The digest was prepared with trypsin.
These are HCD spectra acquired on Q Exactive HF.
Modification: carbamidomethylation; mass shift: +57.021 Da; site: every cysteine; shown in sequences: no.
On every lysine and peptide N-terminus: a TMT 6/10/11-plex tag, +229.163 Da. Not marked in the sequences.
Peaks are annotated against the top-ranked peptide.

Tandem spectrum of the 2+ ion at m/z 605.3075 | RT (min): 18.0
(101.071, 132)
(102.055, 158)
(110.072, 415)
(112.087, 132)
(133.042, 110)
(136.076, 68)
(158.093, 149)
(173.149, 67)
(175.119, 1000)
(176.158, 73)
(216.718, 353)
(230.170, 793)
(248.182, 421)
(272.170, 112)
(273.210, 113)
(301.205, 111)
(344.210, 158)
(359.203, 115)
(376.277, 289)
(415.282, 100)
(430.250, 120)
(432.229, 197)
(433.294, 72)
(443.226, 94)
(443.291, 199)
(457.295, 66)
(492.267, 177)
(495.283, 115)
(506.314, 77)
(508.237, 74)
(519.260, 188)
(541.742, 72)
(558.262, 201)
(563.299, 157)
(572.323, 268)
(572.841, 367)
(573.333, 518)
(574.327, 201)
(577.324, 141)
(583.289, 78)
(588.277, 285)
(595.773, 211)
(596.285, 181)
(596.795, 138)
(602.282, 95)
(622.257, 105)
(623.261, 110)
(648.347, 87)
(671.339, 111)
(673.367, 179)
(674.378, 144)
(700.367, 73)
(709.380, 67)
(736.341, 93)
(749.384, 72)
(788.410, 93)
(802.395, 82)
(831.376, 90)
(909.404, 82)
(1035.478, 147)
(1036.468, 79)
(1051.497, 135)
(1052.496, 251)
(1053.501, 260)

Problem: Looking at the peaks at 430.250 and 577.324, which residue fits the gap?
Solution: The distance between the peaks is 147.074, which fits the residue mass of phenylalanine (F), 147.068.

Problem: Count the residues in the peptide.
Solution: Its length is 9 residues.

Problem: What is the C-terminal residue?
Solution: R, that is, arginine.

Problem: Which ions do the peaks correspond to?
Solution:
175.119 → y1
230.170 → intact tag
102.055 → imm E
158.093 → y1-NH3
1035.478 → b8
577.324 → b3
596.795 → parent-NH3++
112.087 → imm R-NH3
430.250 → b2
273.210 → a1
301.205 → b1
788.410 → b6-H2O
648.347 → b4
909.404 → y8

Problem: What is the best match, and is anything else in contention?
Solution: AEFATGNDR (confidence 98%)

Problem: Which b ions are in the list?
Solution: b1, b2, b3, b4 and b8.

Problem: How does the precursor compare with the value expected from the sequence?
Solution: The theoretical m/z is 605.3067, which gives an error of +1.3 ppm.

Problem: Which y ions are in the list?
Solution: y1 and y8.